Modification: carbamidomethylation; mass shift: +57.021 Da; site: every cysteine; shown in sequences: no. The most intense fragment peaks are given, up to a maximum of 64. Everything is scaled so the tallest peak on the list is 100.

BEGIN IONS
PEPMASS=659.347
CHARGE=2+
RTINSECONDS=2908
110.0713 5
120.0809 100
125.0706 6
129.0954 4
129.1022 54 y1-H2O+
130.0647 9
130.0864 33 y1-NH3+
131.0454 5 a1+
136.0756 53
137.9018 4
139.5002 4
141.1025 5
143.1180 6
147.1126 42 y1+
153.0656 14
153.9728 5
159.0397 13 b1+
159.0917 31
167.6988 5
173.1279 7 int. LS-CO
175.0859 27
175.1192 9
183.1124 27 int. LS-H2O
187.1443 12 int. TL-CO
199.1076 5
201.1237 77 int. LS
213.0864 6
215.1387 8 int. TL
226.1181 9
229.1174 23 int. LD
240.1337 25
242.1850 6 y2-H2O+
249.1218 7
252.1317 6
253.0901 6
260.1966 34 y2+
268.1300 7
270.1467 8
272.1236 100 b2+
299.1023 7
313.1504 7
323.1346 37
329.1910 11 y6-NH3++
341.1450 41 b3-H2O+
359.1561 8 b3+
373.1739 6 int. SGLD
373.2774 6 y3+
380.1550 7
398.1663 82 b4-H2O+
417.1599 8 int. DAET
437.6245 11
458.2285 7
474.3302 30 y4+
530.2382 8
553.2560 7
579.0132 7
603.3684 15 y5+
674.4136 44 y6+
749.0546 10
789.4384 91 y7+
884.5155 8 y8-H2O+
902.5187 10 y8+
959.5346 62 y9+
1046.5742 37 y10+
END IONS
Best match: (+43.01)-DLSGLDAETLLK
P(correct): 99%
Next best: n/a
Modified residues: carbamylation on the N-terminus
Molecular formula: C56H96N14O22
Theoretical neutral mass: 1316.6824 Da
Matched intensity: 66%
Protein: Tyrosine-protein phosphatase non-receptor type 6 (PTPN6, P29350)
Position in protein: 8-19
Organism: Homo sapiens
Measured neutral mass: 1316.679 Da
Residues the ladder does not order: none

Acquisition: The analysed material came from Homo sapiens. Peptides were produced with trypsin as the protease. These are HCD spectra.